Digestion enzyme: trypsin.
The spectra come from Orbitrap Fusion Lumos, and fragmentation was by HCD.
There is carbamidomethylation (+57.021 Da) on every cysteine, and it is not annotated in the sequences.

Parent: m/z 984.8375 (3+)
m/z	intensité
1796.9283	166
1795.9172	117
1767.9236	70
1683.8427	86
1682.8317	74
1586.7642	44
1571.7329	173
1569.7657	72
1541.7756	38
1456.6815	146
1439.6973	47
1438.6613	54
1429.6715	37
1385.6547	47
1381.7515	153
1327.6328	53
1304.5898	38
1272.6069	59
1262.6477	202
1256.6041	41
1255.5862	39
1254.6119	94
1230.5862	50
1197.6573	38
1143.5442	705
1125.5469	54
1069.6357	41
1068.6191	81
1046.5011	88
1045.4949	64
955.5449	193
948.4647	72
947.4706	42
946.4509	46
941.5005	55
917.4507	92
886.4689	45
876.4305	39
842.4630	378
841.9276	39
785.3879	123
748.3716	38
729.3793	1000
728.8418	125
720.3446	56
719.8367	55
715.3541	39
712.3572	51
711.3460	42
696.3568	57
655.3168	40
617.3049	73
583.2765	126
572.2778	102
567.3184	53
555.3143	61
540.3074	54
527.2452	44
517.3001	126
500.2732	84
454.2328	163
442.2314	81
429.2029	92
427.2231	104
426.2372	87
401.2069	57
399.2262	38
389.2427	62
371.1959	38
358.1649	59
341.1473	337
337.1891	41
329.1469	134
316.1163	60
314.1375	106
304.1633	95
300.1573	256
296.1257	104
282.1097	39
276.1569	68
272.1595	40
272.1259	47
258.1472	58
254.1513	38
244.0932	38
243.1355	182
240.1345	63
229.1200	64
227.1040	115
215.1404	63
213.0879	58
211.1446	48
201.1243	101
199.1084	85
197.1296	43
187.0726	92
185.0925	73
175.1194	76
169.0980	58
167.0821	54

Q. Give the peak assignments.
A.
mz,ion
276.1569,y2 +EK
389.2427,y3 +I
517.3001,y4 +Q
729.3793,y6 +PD
842.4630,y7 +L
955.5449,y8 +L
1068.6191,y9 +L
1197.6573,y10 +E
1381.7515,y12 +PS
1262.6477,y22^2+
187.0726,b2 +AD
300.1573,b3 +L
429.2029,b4 +E
1045.4949,b9
1256.6041,b11 +PN
1456.6815,b13 +LS
1571.7329,b14 +D
258.1472,y2-H2O
500.2732,y4-NH3
712.3572,y6-NH3
1439.6973,b13-NH3
720.3446,b13-NH3^2+
272.1595,a3
401.2069,a4
296.1257,int. PES-H2O
314.1375,int. PES
341.1473,int. PDQ
371.1959,int. QIE
454.2328,int. LPDQ
527.2452,int. PNLSD
540.3074,int. PSELL
583.2765,int. PDQIE
617.3049,int. PESFR

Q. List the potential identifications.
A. ADLEPESFRPNLSDPSELLLPDQIEK, probability 99%

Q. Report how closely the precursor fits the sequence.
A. Since the calculated m/z is 984.8327, the error works out to +4.8 ppm.

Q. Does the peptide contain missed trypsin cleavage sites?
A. The peptide contains none.

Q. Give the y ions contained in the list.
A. y2, y3, y4, y6, y7, y8, y9, y10, y12 and y22.

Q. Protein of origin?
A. Oxidation resistance protein 1 (Oxr1, Q4KMM3), residues 689 to 714.